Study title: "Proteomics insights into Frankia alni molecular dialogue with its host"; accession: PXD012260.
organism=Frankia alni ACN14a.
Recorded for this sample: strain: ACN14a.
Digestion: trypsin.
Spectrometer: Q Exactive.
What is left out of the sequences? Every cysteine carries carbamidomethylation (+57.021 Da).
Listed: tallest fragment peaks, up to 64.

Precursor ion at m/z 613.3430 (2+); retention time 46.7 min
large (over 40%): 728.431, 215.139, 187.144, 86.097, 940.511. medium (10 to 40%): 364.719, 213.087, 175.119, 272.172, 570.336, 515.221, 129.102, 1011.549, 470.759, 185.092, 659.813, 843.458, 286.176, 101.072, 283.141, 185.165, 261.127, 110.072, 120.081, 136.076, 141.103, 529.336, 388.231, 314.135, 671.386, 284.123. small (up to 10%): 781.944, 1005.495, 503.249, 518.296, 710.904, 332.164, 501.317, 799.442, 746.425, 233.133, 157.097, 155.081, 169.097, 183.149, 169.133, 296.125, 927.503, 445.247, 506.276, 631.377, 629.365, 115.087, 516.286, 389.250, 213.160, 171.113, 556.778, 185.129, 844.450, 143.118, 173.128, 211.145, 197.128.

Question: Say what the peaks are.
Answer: 175.12 is y1 +R, 389.25 is y3 +TL, 518.30 is y4 +E, 631.38 is y5 +I, 728.43 is y6 +P, 364.72 is y6++, 843.46 is y7 +D, 940.51 is y8 +P, 470.76 is y8++, 1011.55 is y9 +A, 506.28 is y9++, 215.14 is b2 +TL, 286.18 is b3 +A, 197.13 is b2-H2O, 187.14 is a2, 141.10 is internal AP-CO, 169.10 is internal AP, 183.15 is internal PI-CO, 185.09 is internal PD-CO, 185.13 is internal LA, 211.15 is internal PI, 213.09 is internal PD, 284.12 is internal APD, 86.10 is imm. L/I

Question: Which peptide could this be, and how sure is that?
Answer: TLAPDPIETLR
Confidence in the match: 99%

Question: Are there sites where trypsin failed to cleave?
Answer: There are none.

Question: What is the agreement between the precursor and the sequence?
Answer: The error is 0.0 ppm, given a calculated m/z of 613.3430.

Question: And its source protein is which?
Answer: Thiazole synthase (thiG, Q0RFM2), residues 102 to 112.